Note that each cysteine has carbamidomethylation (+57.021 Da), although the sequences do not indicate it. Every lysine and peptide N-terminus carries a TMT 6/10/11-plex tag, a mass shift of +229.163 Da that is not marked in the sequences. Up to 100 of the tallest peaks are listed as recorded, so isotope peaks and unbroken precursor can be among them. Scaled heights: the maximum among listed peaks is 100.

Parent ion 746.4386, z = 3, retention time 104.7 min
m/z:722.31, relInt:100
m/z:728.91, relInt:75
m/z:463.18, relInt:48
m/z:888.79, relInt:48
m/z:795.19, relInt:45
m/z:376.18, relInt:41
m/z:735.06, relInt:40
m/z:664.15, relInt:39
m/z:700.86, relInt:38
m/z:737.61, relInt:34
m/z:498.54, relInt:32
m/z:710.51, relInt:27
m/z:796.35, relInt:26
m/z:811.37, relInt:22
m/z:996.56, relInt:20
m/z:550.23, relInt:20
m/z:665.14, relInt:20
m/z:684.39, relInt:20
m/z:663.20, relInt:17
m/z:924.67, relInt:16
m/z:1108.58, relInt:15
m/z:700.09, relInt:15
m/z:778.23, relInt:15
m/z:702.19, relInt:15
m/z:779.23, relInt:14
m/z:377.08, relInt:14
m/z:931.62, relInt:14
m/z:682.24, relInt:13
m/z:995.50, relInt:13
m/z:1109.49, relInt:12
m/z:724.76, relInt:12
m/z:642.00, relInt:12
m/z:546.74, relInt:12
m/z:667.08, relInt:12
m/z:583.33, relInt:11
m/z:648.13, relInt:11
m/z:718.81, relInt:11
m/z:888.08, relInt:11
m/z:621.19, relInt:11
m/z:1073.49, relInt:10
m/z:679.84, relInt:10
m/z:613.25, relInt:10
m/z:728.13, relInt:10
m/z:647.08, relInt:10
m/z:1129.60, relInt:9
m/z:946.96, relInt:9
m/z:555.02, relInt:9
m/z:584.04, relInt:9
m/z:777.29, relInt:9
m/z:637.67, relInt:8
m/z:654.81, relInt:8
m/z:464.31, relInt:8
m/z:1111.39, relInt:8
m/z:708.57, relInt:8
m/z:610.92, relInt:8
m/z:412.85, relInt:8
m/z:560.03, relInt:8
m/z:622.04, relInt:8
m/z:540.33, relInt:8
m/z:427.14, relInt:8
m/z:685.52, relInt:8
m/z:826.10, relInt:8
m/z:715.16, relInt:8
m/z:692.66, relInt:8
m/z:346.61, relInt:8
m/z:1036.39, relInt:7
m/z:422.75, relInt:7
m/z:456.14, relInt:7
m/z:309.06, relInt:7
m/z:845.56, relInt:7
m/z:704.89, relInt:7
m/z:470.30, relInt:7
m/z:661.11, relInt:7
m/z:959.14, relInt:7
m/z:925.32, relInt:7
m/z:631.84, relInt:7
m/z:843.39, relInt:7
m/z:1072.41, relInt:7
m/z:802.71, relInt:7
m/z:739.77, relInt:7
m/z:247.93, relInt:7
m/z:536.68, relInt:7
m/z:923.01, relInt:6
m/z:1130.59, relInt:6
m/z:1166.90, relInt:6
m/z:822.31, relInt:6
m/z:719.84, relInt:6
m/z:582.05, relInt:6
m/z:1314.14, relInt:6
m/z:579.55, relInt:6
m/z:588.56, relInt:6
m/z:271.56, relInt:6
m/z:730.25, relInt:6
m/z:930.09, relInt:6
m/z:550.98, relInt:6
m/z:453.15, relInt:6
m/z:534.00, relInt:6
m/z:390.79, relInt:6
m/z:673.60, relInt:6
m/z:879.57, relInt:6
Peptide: ILEIILALGNYMNSSK [near certain]
Modified residues: only the fixed ones; Elemental formula: C96[13C]8H175N21[15N]2O28S; Precursor error: +1.5 ppm; Explained intensity: 37%; Source protein: Formin-like protein 2 (FMNL2, Q96PY5); Protein's organism: Homo sapiens; Residues whose order the peaks leave open: I1-L2, E3-I5, L6-A7, N10-Y11
Fragment ions: 376.18 [y1], 463.18 [y2], 550.23 [y3], 664.15 [y4], 795.19 [y5], 1072.41 [y7], 536.68 [y7²⁺], 456.14 [b2], 811.37 [b5], 995.50 [b7], 1108.58 [b8], 555.02 [b8²⁺], 583.33 [b9²⁺], 722.31 [b11²⁺], 888.08 [b14²⁺], 931.62 [b15²⁺], 777.29 [y5-H2O], 778.23 [y5-NH3], 1111.39 [y8-H2O], 377.08 [y1 M+1], 464.31 [y2 M+1], 665.14 [y4 M+1], 796.35 [y5 M+1], 1109.49 [b8 M+1]

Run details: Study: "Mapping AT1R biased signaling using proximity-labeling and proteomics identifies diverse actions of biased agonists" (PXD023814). The sample originates from Homo sapiens. Conditions of this sample: material: cells (streptavidin-enriched proximity-labeled proteins); genotype: doxycycline-inducible AT1R-APEX overexpression; extract: biotin-streptavidin enrichment; method: TMT multiplexed labeling, Orbitrap. The proteins underwent trypsin digestion. Dissociation method: CID. Fragment tolerance: 0.5 m/z.